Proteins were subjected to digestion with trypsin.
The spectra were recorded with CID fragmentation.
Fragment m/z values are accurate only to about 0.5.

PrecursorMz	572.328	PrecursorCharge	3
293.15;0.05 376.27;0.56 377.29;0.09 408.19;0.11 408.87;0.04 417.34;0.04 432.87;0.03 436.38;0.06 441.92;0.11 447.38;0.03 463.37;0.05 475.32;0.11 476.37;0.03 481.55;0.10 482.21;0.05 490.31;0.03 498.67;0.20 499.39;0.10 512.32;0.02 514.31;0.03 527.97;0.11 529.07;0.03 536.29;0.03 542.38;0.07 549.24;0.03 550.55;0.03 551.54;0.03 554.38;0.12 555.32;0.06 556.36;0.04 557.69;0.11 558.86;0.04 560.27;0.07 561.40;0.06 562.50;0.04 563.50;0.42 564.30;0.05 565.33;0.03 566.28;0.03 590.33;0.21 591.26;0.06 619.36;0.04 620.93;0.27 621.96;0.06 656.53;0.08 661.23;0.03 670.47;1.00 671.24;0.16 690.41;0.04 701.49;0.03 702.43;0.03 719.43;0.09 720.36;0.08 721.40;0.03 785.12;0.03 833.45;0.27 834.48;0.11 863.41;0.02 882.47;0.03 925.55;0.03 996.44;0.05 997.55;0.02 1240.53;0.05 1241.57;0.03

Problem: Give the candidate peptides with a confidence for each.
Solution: {"(+229.16)-EFLTIYEDVK(+229.16)": "99%"}

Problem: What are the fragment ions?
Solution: [(376.27, "y1"), (475.32, "y2"), (590.33, "y3"), (719.43, "y4"), (882.47, "y5"), (441.92, "y5++"), (619.36, "b3"), (833.45, "b5"), (417.34, "b5++"), (996.44, "b6"), (563.50, "b7++"), (1240.53, "b8"), (620.93, "b8++"), (670.47, "b9++"), (408.19, "b5-H2O++"), (554.38, "b7-H2O++"), (498.67, "b6++ or y6++"), (377.29, "y1 M+1"), (476.37, "y2 M+1"), (834.48, "b5 M+1"), (997.55, "b6 M+1"), (1241.57, "b8 M+1")]

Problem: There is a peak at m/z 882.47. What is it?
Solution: The peak at m/z 882.47 belongs to y5, i.e. the last 5 residues (YEDVK), charge 1+.

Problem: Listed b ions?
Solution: b3, b5, b6, b7, b8 and b9.

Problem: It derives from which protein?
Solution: Natural killer cell receptor 2B4 (CD244, Q9BZW8), residues 266 to 275.

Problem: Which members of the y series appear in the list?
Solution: y1, y2, y3, y4 and y5.